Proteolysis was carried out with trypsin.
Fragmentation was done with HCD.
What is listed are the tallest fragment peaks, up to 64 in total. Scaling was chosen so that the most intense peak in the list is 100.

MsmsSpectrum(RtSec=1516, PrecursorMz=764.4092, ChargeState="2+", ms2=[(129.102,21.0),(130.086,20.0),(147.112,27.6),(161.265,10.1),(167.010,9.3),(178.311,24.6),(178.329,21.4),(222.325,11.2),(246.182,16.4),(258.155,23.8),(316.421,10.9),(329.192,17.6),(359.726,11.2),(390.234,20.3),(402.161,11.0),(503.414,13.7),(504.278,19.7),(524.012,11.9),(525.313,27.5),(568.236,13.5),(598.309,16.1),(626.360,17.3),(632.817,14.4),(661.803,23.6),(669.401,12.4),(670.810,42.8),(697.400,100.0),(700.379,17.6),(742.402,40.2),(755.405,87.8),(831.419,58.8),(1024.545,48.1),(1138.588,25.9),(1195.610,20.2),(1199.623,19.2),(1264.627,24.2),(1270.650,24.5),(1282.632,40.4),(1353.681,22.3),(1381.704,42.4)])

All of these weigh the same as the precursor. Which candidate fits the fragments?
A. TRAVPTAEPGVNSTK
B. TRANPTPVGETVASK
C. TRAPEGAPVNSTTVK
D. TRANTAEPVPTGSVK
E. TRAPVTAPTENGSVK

E - TRAPVTAPTENGSVK.

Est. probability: 99%
Fragment ions: 147.112 (y1), 246.182 (y2), 390.234 (y4), 504.278 (y5), 831.419 (y8), 1199.623 (y12), 1270.650 (y13), 258.155 (b2), 329.192 (b3), 525.313 (b5), 626.360 (b6), 697.400 (b7), 1024.545 (b10), 1138.588 (b11), 1195.610 (b12), 598.309 (b12^2), 1282.632 (b13), 1381.704 (b14), 129.102 (y1-18), 130.086 (y1-17), 1264.627 (b13-18), 632.817 (b13-18^2), 669.401 (a7), 755.405 (p-18^2), 402.161 (internal TENG)